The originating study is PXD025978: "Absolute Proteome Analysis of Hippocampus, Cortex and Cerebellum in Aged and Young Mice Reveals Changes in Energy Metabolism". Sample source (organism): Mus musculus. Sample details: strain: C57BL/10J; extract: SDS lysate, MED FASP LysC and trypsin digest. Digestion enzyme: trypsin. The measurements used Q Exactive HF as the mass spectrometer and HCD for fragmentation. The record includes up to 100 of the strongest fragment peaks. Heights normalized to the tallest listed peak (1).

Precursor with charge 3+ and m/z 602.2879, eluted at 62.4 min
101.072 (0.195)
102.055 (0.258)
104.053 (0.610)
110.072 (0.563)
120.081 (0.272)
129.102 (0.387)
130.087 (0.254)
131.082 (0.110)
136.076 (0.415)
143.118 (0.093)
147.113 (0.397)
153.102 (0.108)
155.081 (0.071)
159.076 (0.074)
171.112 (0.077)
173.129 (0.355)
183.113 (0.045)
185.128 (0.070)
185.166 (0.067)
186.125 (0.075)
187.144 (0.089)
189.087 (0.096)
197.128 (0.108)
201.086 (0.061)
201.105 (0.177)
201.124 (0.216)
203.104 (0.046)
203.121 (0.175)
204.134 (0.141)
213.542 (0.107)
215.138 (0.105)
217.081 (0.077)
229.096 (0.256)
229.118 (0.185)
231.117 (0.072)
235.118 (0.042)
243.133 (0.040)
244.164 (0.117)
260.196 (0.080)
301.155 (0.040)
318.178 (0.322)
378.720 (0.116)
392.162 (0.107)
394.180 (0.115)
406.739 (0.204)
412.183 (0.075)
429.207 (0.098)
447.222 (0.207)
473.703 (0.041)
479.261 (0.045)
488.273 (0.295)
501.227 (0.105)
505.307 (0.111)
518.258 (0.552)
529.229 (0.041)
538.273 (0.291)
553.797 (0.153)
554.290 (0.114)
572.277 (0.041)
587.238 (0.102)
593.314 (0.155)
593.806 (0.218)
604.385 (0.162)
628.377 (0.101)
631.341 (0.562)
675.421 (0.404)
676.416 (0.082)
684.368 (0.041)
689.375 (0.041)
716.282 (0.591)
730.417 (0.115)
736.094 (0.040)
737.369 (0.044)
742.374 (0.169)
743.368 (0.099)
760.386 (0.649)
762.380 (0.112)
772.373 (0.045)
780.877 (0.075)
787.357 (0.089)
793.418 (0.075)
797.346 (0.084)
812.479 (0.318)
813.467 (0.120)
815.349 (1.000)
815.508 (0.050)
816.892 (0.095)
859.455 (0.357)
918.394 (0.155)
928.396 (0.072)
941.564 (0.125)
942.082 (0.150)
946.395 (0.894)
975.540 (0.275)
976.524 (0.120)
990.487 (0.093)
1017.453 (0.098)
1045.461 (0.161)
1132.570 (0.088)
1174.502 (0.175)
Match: EERGDEVMVELAENGK
Estimated probability: 99%
Mods: none | Error: +6.1 ppm | Protein match: Myosin-10 (Myh10, Q61879) | Location: 52-67 | Species: Mus musculus | Precursor neutral mass: 1803.842 Da
Assignments: {"147.113": "y1", "204.134": "y2", "318.178": "y3", "447.222": "y4", "518.258": "y5", "631.341": "y6", "760.386": "y7", "859.455": "y8", "990.487": "y9", "587.238": "b5", "716.282": "b6", "815.349": "b7", "946.395": "b8", "473.703": "b8^2", "1045.461": "b9", "1174.502": "b10", "129.102": "y1-H2O", "130.087": "y1-NH3", "186.125": "y2-H2O", "301.155": "y3-NH3", "429.207": "y4-H2O", "501.227": "y5-NH3", "742.374": "y7-H2O", "743.368": "y7-NH3", "797.346": "b7-H2O", "928.396": "b8-H2O", "102.055": "a1", "787.357": "a7", "918.394": "a8", "185.128": "internal-LA", "201.086": "internal-AE", "201.124": "internal-EV-CO", "203.121": "internal-VM-CO", "215.138": "internal-EL-CO", "229.118": "internal-EV", "231.117": "internal-VM", "243.133": "internal-EL", "104.053": "imm. M"}